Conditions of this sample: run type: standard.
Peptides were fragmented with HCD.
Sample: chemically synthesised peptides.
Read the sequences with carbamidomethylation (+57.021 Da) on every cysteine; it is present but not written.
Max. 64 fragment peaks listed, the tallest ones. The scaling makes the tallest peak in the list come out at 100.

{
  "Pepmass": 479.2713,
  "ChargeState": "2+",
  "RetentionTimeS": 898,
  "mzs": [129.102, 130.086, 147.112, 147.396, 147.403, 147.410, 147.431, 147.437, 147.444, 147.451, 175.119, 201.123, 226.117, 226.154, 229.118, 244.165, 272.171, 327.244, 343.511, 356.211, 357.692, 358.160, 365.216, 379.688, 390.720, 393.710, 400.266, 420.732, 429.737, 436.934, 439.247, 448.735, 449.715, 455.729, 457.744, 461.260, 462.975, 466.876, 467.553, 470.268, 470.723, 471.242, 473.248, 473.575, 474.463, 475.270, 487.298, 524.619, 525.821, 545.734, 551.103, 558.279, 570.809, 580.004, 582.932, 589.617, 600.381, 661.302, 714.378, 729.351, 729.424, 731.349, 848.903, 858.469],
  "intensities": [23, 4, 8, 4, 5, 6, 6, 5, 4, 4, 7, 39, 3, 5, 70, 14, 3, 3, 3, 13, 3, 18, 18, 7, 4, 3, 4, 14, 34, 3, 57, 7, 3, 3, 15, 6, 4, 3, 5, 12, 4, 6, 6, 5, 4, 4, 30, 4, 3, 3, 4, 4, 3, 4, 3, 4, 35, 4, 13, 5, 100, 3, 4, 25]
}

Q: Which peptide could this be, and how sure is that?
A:
* VEELSRPK (confidence 0.99)

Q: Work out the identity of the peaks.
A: 129.102 [y1-H2O]; 130.086 [y1-NH3]; 147.112 [y1]; 201.123 [a2]; 226.154 [y2-H2O]; 229.118 [b2]; 244.165 [y2]; 356.211 [y6-H2O++]; 357.692 [b6++]; 358.160 [b3]; 365.216 [y6++]; 400.266 [y3]; 420.732 [y7-H2O++]; 429.737 [y7++]; 470.268 [prec-H2O++]; 471.242 [b4]; 487.298 [y4]; 558.279 [b5]; 600.381 [y5]; 714.378 [b6]; 729.424 [y6]; 858.469 [y7]

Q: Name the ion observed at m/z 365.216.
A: Assignment for m/z 365.216: y6++, i.e. the last 6 residues (ELSRPK), charge 2+.